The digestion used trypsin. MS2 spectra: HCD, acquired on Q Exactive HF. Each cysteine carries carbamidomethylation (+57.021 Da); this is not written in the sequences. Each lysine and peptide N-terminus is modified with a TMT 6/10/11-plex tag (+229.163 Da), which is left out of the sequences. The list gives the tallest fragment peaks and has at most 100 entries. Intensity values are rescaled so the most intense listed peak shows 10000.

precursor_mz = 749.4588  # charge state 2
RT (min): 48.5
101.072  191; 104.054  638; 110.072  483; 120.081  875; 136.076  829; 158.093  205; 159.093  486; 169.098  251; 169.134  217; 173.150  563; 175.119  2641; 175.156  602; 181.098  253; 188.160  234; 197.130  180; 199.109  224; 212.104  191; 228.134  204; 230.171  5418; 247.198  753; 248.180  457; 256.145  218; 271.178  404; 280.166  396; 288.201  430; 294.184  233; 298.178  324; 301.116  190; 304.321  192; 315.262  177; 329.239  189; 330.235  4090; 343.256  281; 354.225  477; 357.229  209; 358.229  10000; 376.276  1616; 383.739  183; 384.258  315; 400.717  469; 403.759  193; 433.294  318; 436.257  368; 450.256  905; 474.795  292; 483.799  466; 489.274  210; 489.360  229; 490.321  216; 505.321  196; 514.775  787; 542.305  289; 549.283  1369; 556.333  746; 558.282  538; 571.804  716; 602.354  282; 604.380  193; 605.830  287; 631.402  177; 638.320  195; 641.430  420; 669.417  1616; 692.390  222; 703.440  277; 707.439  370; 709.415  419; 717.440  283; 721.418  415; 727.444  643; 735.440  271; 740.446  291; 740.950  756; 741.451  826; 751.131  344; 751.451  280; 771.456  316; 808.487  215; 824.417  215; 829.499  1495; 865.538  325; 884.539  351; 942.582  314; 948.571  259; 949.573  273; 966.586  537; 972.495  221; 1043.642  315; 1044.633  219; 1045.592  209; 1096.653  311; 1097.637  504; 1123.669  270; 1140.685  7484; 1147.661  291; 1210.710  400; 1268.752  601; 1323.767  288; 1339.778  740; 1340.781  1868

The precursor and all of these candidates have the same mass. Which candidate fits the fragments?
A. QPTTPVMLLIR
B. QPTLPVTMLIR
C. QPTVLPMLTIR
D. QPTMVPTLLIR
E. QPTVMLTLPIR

QPTLPVTMLIR (B).

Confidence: firm
Peaks accounted for:
358.229 → b1
1140.685 → y10
230.171 → intact tag
330.235 → a1
175.119 → y1
669.417 → b4
829.499 → y7
741.451 → p-NH3++ iso1
740.950 → p-NH3++
556.333 → b3
104.054 → imm(M)
966.586 → b7
1097.637 → b8
288.201 → y2
271.178 → y2-NH3
1210.710 → b9
280.166 → PVT-H2O internal
865.538 → b6
298.178 → PVT internal
1043.642 → y9
384.258 → y3-NH3
942.582 → y8
740.446 → p-H2O++
542.305 → PVTML internal
949.573 → b7-H2O iso1
1123.669 → y10-NH3
948.571 → b7-H2O
181.098 → PT-H2O internal
199.109 → PT internal
169.134 → PV-CO internal
158.093 → y1-NH3
101.072 → imm(Q)
197.130 → PV internal